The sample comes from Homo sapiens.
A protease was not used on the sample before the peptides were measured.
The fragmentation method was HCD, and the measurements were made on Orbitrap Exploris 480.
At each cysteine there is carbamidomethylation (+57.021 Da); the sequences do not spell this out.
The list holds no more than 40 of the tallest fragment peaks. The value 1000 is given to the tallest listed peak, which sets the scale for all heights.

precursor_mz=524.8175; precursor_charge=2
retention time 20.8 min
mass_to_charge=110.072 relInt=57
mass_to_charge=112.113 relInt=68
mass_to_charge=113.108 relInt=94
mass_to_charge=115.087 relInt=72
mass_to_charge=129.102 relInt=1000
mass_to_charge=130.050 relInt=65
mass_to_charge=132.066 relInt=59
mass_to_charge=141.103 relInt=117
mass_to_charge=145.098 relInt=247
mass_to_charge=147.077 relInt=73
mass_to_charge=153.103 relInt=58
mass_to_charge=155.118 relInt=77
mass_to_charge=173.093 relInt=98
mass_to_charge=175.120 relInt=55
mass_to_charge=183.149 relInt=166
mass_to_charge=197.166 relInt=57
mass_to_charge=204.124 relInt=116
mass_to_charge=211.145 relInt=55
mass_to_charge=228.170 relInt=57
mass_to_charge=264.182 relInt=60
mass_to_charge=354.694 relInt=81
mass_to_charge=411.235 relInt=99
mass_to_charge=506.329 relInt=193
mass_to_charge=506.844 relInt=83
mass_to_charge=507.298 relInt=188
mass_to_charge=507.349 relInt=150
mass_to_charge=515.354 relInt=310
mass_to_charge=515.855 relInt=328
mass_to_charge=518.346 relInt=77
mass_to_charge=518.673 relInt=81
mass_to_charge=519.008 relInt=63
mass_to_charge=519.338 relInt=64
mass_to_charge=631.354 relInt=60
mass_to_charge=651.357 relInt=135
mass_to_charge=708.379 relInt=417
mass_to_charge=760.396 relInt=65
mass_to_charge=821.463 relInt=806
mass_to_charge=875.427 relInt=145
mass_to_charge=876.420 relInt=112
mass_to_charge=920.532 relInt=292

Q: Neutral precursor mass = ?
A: 1047.620 Da = 2 × (m/z − 1.00728).

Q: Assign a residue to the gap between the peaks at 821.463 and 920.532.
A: With a residue mass of 99.068, valine (V) matches the gap of 99.069.

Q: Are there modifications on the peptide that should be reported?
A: No, none.

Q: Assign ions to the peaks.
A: {"imm. H": 110.072, "y1": 175.120, "b2-NH3": 211.145, "b2": 228.170, "y6(2+)": 354.694, "y7(2+)": 411.235, "y5": 651.357, "y6": 708.379, "y7": 821.463, "y8": 920.532}

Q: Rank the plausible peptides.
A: KVLGPIHER
Confidence: 99%